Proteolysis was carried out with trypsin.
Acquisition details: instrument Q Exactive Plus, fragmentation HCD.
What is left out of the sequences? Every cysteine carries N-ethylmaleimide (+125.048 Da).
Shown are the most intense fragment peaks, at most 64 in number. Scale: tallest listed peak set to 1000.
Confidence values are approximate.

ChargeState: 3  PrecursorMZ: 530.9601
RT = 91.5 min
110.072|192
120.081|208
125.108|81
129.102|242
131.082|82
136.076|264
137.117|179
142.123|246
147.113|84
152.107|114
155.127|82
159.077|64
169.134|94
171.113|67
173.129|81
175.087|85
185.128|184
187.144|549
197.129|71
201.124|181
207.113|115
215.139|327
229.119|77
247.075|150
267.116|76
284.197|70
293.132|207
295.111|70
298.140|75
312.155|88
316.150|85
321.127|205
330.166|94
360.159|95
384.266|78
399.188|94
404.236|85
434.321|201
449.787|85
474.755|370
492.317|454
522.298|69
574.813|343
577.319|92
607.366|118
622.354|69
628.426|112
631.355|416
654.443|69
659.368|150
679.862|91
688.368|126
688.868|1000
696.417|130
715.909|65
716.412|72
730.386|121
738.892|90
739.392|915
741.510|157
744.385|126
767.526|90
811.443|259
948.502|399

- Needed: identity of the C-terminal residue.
  It is arginine (R).

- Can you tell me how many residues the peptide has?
  13 residues.

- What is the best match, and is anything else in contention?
  LTDLSIHDFDK[Label:13C(6)15N(2)]LR[Label:13C(6)15N(4)]
Probability: 99%

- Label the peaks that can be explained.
  185.128 -> y1; 434.321 -> y3; 696.417 -> y5; 811.443 -> y6; 948.502 -> y7; 474.755 -> y7++; 574.813 -> y9++; 631.355 -> y10++; 688.868 -> y11++; 739.392 -> y12++; 215.139 -> b2; 330.166 -> b3; 622.354 -> y10-H2O++; 679.862 -> y11-H2O++; 730.386 -> y12-H2O++; 197.129 -> b2-H2O; 312.155 -> b3-H2O; 187.144 -> a2; 173.129 -> int LS-CO; 201.124 -> int LS; 229.119 -> int DL; 298.140 -> int DLS-H2O; 316.150 -> int DLS; 110.072 -> immonium H; 120.081 -> immonium F

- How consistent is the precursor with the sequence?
  With a calculated m/z of 530.9584, the error comes to +3.3 ppm.

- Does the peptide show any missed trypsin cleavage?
  There are none.